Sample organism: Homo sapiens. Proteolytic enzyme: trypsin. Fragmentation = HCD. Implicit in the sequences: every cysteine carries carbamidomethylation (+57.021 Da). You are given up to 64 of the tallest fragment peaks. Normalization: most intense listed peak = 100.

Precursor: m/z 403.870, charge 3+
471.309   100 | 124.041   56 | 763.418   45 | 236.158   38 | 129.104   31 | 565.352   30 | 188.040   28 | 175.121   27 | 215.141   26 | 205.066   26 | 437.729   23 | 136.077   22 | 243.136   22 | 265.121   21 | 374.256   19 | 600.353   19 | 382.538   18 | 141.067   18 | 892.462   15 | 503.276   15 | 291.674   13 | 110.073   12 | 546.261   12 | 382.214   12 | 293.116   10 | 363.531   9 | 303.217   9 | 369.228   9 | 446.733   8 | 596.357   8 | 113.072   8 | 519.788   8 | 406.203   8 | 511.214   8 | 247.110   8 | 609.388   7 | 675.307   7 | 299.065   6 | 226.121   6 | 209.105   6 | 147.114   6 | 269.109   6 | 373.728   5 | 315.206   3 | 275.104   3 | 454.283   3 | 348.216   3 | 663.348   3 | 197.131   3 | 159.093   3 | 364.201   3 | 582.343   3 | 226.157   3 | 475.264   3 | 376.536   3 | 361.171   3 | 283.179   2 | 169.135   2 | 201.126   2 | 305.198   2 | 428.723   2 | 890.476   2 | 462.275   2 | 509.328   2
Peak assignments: 175.121: y1 | 303.217: y2 | 374.256: y3 | 471.309: y4 | 236.158: y4^2+ | 600.353: y5 | 763.418: y6 | 382.214: y6^2+ | 892.462: y7 | 446.733: y7^2+ | 503.276: y8^2+ | 205.066: b2 | 454.283: y4-NH3 | 582.343: y5-H2O | 291.674: y5-H2O^2+ | 437.729: y7-H2O^2+ | 141.067: b2-CH4SO | 546.261: b5-CH4SO | 675.307: b6-CH4SO | 382.538: parent-CH4SO^3+ | 215.141: LE-CO internal | 243.136: LE internal | 265.121: EY-CO internal | 275.104: EY-H2O internal | 293.116: EY internal | 406.203: LEY internal | 136.077: Imm-Y
What it could be:
#1 GM[Oxidation]LEYEPAKR | 0.99
Modified residues: oxidation on M2
Matched intensity: 64%
Backbone bonds with an ion: 8 of 9
From protein: Serine/threonine-protein kinase STK11 (STK11, Q15831)
Residues: 288-297
Species: Homo sapiens
Order taken from the database: G1-M2